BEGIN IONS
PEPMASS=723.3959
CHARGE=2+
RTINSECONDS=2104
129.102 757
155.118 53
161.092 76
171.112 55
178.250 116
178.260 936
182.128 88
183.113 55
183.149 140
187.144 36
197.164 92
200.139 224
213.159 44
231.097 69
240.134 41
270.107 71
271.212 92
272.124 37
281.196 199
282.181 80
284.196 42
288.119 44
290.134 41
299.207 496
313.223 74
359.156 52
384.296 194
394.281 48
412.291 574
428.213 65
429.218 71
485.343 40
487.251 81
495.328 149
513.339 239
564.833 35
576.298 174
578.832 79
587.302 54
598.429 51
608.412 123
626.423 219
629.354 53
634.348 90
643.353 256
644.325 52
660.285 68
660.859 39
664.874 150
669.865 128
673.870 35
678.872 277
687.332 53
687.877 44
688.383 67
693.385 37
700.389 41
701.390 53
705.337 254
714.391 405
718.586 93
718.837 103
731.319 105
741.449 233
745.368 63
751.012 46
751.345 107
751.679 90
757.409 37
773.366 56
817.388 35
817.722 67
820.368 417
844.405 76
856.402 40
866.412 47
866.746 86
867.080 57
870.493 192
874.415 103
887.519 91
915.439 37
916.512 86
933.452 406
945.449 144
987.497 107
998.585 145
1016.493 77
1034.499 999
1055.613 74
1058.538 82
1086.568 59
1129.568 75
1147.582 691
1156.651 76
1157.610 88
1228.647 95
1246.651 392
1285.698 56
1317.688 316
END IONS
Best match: KAVLTIDEKGTEAA
Confidence: 99%
Molecular formula: C62H108N16O23
Calculated monoisotopic mass: 1444.7773 Da
Precursor error: -0.1 ppm
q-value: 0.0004
From protein: Alpha-1-antitrypsin (SERPINA1, P01009)
Species: Homo sapiens
Measured neutral mass: 1444.777 Da
Order not fixed by the main ion series: none
Interpreted peaks:
m/z 161.092: y2
m/z 290.134: y3
m/z 576.298: y6
m/z 705.337: y7
m/z 820.368: y8
m/z 933.452: y9
m/z 1034.499: y10
m/z 1147.582: y11
m/z 1246.651: y12
m/z 1317.688: y13
m/z 200.139: b2
m/z 299.207: b3
m/z 412.291: b4
m/z 513.339: b5
m/z 626.423: b6
m/z 741.449: b7
m/z 870.493: b8
m/z 998.585: b9
m/z 1055.613: b10
m/z 1156.651: b11
m/z 578.832: b11^2
m/z 1285.698: b12
m/z 643.353: b12^2
m/z 678.872: b13^2
m/z 272.124: y3-H2O
m/z 687.332: y7-H2O
m/z 915.439: y9-H2O
m/z 1016.493: y10-H2O
m/z 1129.568: y11-H2O
m/z 1228.647: y12-H2O
m/z 182.128: b2-H2O
m/z 183.113: b2-NH3
m/z 281.196: b3-H2O
m/z 282.181: b3-NH3
m/z 394.281: b4-H2O
m/z 495.328: b5-H2O
m/z 608.412: b6-H2O
m/z 634.348: b12-H2O^2
m/z 669.865: b13-H2O^2
m/z 271.212: a3
m/z 384.296: a4
m/z 485.343: a5
m/z 598.429: a6
m/z 714.391: precursor-H2O^2
m/z 171.112: internal AV
m/z 213.159: internal VL
m/z 231.097: internal TE
m/z 270.107: internal GTE-H2O
m/z 284.196: internal AVL
m/z 288.119: internal GTE
m/z 359.156: internal GTEA

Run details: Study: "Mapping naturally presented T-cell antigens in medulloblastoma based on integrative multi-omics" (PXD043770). The sample is from Homo sapiens. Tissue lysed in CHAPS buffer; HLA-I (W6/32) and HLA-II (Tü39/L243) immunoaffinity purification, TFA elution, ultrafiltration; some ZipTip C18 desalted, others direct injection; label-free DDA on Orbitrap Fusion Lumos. Conditions of this sample: material: brain tumor tissue; clinical group: medulloblastoma; extract: HLA class II immunoprecipitation (Tü39 and L243). Note that the peptides were measured with no protease digestion. These are HCD spectra acquired on Orbitrap Fusion Lumos.